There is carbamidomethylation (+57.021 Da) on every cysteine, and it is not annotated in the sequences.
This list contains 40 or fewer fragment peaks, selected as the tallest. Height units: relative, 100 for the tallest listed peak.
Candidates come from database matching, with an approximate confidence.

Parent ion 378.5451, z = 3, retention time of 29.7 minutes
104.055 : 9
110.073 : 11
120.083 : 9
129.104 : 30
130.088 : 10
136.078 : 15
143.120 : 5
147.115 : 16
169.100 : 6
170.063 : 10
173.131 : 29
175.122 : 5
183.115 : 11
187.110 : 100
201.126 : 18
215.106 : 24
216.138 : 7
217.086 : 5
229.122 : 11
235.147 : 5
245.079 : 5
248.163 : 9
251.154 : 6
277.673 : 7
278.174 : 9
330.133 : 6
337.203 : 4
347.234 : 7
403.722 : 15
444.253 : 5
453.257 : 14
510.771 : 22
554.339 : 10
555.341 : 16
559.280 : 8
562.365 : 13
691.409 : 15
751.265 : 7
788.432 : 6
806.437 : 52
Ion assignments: 147.115 -> y1 +K | 248.163 -> y2 +T | 347.234 -> y3 +V | 562.365 -> y5 +SK | 691.409 -> y6 +E | 806.437 -> y7 +D | 403.722 -> y7^2 | 453.257 -> y8^2 +V | 510.771 -> y9^2 +D | 229.122 -> b2 +LD | 129.104 -> y1-18 | 130.088 -> y1-17 | 337.203 -> y6-18^2 | 788.432 -> y7-18 | 444.253 -> y8-18^2 | 201.126 -> a2 | 330.133 -> internal-DVD
Possible identities:
1. LDVDESKVTK | 99%
Formula: C48H84N12O19
Mass error: +14.0 ppm
Backbone bonds with an ion: 8 of 9
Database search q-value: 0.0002
From protein: Acyl carrier protein (acpA, A0A1D2KVW7)
Position in protein: 17-26
Organism: Brochothrix thermosphacta
Measured neutral mass: 1132.613 Da

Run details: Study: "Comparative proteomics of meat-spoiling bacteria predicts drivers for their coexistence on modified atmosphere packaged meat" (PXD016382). Sample details: material: bacterial cells; medium: meat simulation medium; time: exponential growth phase. Protease for the digest: trypsin. Spectra were recorded on Q Exactive HF-X using HCD fragmentation.